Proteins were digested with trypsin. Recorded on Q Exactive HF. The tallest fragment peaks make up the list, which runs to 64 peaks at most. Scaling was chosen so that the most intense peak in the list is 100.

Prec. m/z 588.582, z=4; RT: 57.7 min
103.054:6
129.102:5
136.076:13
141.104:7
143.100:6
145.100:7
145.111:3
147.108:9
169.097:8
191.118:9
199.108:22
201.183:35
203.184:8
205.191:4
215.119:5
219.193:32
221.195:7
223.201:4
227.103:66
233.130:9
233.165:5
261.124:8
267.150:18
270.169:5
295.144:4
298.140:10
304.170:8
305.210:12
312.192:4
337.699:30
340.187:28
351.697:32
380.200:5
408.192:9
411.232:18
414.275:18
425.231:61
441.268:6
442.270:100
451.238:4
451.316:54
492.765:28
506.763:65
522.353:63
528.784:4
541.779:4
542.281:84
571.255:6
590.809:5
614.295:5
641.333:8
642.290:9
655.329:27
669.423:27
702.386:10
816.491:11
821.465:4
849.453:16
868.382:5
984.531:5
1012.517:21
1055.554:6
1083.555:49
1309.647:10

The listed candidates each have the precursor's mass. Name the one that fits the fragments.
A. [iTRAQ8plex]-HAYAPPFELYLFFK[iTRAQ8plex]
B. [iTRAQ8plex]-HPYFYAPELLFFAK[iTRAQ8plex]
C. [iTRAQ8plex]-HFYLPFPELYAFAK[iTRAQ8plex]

Answer: B
The counts of b and y ions that match are 2 for A, 16 for B and 4 for C.

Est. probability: 0.99
Annotation:
ion	m/z
b1	442.270
b6^2	542.281
PE internal	227.103
b5^2	506.763
y2	522.353
b4^2	425.231
y1	451.316
b6	1083.555
b3^2	351.697
PEL internal	340.187
b8^2	655.329
y3	669.423
PE-28 internal	199.108
b5	1012.517
a1	414.275
FF-28 internal	267.150
b4	849.453
immonium Y	136.076
whole tag	305.210
y4	816.491
b8	1309.647
APE internal	298.140
b3	702.386
PYF internal	408.192
PYFYA internal	642.290
PY-28 internal	233.130
PY internal	261.124
AP internal	169.097
PYFY internal	571.255
a6	1055.554
b7^2	590.809
a4	821.465
FF internal	295.144